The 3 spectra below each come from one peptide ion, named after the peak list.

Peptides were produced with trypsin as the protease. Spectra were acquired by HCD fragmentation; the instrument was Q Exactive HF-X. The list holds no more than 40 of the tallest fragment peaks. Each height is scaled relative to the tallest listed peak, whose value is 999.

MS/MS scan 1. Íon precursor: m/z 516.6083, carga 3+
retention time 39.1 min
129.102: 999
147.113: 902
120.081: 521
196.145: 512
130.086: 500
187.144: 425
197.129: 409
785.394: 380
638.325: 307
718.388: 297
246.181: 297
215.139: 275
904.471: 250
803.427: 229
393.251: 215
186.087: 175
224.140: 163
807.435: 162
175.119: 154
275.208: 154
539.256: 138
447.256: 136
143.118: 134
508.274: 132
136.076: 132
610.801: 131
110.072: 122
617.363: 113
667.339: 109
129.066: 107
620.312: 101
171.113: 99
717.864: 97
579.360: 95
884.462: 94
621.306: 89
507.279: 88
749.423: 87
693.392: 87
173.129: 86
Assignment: ITLNM(+15.99)GVGEAVGDKK
Match probability: 99%
Next best: none in contention
Error: +0.4 ppm | Bond coverage: 8 of 14 | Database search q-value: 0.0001 | Residues the ladder does not order: N4-V7, G8-E9, A10-V11, G12-D13
Fragment matches: {"y1": 147.113, "y2": 275.208, "y4": 447.256, "y6": 617.363, "y8": 803.427, "y12^2": 610.801, "y13^2": 667.339, "y14^2": 717.864, "b2": 215.139, "y1-H2O": 129.102, "y1-NH3": 130.086, "b2-H2O": 197.129, "b8-NH3": 785.394, "a2": 187.144, "int AV-CO": 143.118, "int AV": 171.113}

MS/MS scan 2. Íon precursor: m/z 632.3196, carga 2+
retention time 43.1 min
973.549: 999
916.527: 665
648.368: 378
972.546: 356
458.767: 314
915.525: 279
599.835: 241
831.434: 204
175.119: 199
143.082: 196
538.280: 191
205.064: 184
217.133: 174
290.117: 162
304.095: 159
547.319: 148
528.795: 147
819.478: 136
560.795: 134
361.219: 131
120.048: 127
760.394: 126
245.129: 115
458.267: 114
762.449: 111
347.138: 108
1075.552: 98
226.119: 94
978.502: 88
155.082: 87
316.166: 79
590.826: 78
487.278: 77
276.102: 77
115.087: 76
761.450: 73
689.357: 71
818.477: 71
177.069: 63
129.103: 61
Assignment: STPFAAQVASER
Match probability: 90%
Next best: none in contention
Error: -0.7 ppm | Bond coverage: 6 of 11 | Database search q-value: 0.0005 | Residues the ladder does not order: S1-T2, Q7-E11
Fragment matches: {"y1": 175.119, "y6": 689.357, "y7": 760.394, "y8": 831.434, "y9": 978.502, "y10": 1075.552, "y10^2": 538.280}
Probably co-isolated: AAM(+15.99)GPGLTSVSVR (2+), giving b2 143.082, b3 290.117, b4 347.138, y3 361.219, y5 547.319, y6 648.368, y7 761.450, y8 818.477, y9 915.525, y10 972.546

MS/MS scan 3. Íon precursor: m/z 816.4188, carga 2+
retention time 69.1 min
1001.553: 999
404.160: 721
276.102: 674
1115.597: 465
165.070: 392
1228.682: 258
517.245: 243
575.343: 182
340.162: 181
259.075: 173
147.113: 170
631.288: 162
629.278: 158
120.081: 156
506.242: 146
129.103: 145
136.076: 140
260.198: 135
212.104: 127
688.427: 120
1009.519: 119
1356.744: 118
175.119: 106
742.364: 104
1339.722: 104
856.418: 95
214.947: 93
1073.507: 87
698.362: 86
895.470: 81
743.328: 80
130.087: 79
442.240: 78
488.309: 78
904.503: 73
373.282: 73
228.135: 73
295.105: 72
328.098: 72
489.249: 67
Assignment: M(+15.99)QQLNPSEISDIIK
Match probability: 99%
Next best: none in contention
Error: -0.4 ppm | Bond coverage: 11 of 13 | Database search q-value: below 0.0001 | Residues the ladder does not order: M1-Q2, S7-E8
Fragment matches: {"y1": 147.113, "y2": 260.198, "y3": 373.282, "y4": 488.309, "y5": 575.343, "y6": 688.427, "y8": 904.503, "y9": 1001.553, "y10": 1115.597, "y11": 1228.682, "y12": 1356.744, "b2": 276.102, "b3": 404.160, "b4": 517.245, "b5": 631.288, "y1-H2O": 129.103, "y1-NH3": 130.087, "y12-NH3": 1339.722, "b2-CH4SO": 212.104, "b2-NH3": 259.075, "b3-CH4SO": 340.162, "a4": 489.249, "int LN": 228.135, "int PSEISD": 629.278}